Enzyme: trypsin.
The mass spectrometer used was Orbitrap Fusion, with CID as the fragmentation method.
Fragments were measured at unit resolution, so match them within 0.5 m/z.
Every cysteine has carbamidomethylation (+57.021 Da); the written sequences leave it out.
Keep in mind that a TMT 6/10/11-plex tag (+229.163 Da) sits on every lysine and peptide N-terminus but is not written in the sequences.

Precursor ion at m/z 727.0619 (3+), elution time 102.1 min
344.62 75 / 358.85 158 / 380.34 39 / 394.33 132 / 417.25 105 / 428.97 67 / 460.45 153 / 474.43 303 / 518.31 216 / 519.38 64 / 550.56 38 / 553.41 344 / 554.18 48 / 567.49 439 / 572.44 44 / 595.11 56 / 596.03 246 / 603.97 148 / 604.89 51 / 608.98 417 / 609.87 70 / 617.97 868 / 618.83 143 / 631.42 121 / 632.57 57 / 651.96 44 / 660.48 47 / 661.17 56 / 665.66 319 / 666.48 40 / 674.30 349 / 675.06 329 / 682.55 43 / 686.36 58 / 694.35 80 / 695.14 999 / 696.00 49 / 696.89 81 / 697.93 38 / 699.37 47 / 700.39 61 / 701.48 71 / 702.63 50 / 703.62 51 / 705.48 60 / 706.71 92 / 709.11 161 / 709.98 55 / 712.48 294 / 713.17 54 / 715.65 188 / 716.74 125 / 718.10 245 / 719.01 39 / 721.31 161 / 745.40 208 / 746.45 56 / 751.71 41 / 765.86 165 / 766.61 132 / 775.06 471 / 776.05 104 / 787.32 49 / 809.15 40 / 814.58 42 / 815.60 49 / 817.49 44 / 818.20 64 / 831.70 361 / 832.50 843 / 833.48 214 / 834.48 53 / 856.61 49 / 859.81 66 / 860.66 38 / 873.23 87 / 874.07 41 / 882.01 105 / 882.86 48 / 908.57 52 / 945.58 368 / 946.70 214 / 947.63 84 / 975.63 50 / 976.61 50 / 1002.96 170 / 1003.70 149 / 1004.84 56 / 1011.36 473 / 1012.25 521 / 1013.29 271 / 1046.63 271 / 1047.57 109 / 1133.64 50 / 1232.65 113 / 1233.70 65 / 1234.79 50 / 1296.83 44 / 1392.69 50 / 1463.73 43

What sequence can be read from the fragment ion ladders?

Precursor at m/z 727.0619 and 3+, hence neutral mass 2178.164 Da.

With water plus a proton (19.018) as the starting point, the y ladder from the C-terminus reads:
y? 417.25: +398.23 = a gap, not read here
y? 518.31: +101.06 = T
y? 631.42: +113.11 = L/I
y? 745.40: +113.98 = N
y? 832.50: +87.10 = S
y? 945.58: +113.08 = L/I
y? 1046.63: +101.05 = T
y? 1232.65: +186.02 = W
y? 1392.69: +160.04 = C(+57.02)
y? 1463.73: +71.04 = A
Remainder from the last y ion to MH+: 715.44 = perhaps E + K(+229.16), after taking off the terminal +229.16 (order unknown)

Together the steps give [715.44]ACWTLSNLT[398.23], with each open stretch written as its mass. Read L as L or I.

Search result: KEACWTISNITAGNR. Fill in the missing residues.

715.44 = (tmt)-K(tmt)E (calculated 715.463)
398.23 = AGNR (calculated 398.203)
Peptide mass: 2178.162 Da (calculated).

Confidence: firm
Peak identities: 617.97 is b6++, 832.50 is y8, 775.06 is b9++, 567.49 is b5++, 945.58 is y9, 831.70 is b10++, 674.30 is b7++, 665.66 is b7-H2O++, 474.43 is b4++, 1046.63 is y10, 718.10 is b8++, 518.31 is y5, 833.48 is y8 isotope, 946.70 is y9 isotope, 745.40 is y7, 1002.96 is b14++, 721.31 is prec-H2O+++, 709.11 is b8-H2O++, 358.85 is b2++, 394.33 is b3++, 631.42 is y6, 1232.65 is y11, 1047.57 is y10 isotope, 882.01 is b11++, 417.25 is y4, 873.23 is b11-H2O++, 696.89 is y12++, 1233.70 is y11 isotope, 519.38 is y5 isotope, 632.57 is y6 isotope, 746.45 is y7 isotope, 1392.69 is y12, 1133.64 is b5, 1463.73 is y13